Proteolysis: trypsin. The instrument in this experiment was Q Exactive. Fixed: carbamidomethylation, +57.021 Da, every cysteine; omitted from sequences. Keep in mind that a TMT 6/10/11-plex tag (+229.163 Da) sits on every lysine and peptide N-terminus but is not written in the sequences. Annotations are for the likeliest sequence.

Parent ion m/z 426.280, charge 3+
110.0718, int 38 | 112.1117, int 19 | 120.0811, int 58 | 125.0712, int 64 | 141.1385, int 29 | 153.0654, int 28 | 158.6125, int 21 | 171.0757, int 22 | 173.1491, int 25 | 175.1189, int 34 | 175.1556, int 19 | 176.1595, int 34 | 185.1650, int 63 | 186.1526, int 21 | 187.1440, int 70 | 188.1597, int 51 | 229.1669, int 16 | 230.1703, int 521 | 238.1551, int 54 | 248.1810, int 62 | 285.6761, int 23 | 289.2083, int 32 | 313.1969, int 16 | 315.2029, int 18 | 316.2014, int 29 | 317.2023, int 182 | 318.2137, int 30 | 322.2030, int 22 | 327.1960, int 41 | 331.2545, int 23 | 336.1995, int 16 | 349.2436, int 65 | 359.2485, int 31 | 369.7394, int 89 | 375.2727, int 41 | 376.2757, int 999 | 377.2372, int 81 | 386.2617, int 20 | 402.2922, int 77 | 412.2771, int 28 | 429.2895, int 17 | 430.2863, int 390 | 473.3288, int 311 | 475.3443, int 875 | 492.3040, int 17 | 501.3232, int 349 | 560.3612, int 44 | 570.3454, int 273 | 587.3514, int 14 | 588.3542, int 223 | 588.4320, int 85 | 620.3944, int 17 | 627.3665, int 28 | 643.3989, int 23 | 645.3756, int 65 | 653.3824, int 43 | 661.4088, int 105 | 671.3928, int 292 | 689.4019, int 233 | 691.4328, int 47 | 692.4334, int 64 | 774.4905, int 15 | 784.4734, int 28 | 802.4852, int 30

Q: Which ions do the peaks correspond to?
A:
376.28 y1 +K
475.34 y2 +V
588.43 y3 +L
317.20 b1 +S
430.29 b2 +L
501.32 b3 +A
588.35 b4 +S
689.40 b5 +T
802.49 b6 +L
359.25 y1-NH3
412.28 b2-H2O
570.35 b4-H2O
671.39 b5-H2O
784.47 b6-H2O
289.21 a1
402.29 a2
473.33 a3
560.36 a4
661.41 a5
774.49 a6
230.17 whole tag

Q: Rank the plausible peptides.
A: SLASTLVK
Posterior probability: 99%

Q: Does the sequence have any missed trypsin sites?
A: There are none.

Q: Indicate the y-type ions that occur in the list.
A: y1, y2 and y3.